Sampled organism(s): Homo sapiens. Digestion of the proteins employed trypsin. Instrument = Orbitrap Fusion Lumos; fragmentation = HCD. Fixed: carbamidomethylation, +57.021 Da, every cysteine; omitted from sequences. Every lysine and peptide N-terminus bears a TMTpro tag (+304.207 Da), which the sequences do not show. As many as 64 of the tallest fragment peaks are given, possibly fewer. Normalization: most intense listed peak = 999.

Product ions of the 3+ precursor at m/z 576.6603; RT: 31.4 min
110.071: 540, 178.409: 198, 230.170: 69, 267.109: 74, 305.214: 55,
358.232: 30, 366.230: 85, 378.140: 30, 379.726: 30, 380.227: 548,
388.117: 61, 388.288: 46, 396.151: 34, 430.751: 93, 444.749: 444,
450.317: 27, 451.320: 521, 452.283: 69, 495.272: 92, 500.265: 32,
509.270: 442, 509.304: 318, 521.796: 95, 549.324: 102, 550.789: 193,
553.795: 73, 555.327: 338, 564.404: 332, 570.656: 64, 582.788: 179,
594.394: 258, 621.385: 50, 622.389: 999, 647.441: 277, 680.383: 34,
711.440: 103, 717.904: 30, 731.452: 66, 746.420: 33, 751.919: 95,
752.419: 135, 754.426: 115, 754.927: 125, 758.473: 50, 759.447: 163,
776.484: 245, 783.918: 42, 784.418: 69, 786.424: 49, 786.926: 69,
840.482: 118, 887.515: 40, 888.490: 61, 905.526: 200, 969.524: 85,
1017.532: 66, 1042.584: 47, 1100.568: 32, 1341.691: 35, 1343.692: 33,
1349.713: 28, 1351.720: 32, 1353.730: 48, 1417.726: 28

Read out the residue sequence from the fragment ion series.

Precursor m/z = 576.6603, charge = 3+, neutral mass = 1726.959 Da.

The y ladder begins at 19.018 (water plus a proton) and is read from the C-terminus:
y1 451.320: +432.302 = K(+304.21)
y2 564.404: +113.084 = L/I
y3 711.440: +147.036 = M(+15.99)
y4 840.482: +129.042 = E
y5 969.524: +129.042 = E
From the final y ion to the full peptide (MH+): 758.44 = an open gap

b ladder, read from the N-terminal end, beginning with a proton (1.007):
b1 452.283: +451.276 = F with the terminal +304.21
b2 509.304: +57.021 = G
b3 622.389: +113.085 = L/I
b4 759.447: +137.058 = H
b5 888.490: +129.043 = E
b6 1017.532: +129.042 = E
From the last b ion to the whole peptide (MH+ - H2O): 692.42 = an open gap

FGIHEEM(+15.99)LK is the matched peptide, and its calculated mass is 1726.957 Da. These steps cannot tell L from I.

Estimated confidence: 99%
Ions assigned: 451.32 (y1); 564.40 (y2); 711.44 (y3); 840.48 (y4); 969.52 (y5); 553.80 (y6^2); 452.28 (b1); 509.30 (b2); 622.39 (b3); 759.45 (b4); 380.23 (b4^2); 888.49 (b5); 444.75 (b5^2); 1017.53 (b6); 509.27 (b6^2); 582.79 (b7^2); 647.44 (y3-CH4SO); 776.48 (y4-CH4SO); 905.53 (y5-CH4SO); 1042.58 (y6-CH4SO); 521.80 (y6-CH4SO^2); 500.27 (b6-H2O^2); 1100.57 (b7-CH4SO); 594.39 (a3); 731.45 (a4); 555.33 (p-CH4SO^3); 570.66 (p-H2O^3); 267.11 (int. HE); 378.14 (int. HEE-H2O); 396.15 (int. HEE); 110.07 (immonium H); 305.21 (cleaved tag)